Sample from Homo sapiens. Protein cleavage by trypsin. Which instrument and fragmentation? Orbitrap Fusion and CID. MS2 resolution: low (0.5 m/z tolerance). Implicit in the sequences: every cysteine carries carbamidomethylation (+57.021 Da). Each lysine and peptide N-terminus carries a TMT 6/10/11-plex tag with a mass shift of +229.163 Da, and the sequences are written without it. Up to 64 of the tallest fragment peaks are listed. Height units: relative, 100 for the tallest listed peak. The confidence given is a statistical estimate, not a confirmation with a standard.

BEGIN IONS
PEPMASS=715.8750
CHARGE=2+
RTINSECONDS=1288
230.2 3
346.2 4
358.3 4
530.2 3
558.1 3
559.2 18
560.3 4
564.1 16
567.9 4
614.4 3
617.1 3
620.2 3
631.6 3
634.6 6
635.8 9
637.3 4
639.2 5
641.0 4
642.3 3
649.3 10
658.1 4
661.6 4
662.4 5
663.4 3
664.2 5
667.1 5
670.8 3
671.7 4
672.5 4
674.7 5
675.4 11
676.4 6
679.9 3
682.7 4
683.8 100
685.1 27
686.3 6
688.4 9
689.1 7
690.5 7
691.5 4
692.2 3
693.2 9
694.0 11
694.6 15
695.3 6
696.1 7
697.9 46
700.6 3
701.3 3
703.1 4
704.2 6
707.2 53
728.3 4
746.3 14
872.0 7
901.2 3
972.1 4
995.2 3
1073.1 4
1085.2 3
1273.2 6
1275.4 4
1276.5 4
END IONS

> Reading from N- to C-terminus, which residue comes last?
Arginine (R)

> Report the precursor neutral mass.
It comes to 1429.735 Da, via (m/z − 1.00728) × 2.

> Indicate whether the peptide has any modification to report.
No, none to report.

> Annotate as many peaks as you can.
y3 346.2
b1 358.3
b3 530.2
y6 685.1
y6 M+1 686.3
p-H2O 2+ 707.2
b5-H2O 728.3
b5 746.3

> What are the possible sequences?
QTASEPLENGR
Probability correct: 99%

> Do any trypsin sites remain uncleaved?
Missed sites: 0.

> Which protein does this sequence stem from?
Extracellular matrix organizing protein FRAS1 (FRAS1, Q86XX4), residues 2010 to 2020.

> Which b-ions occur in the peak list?
b1, b3 and b5.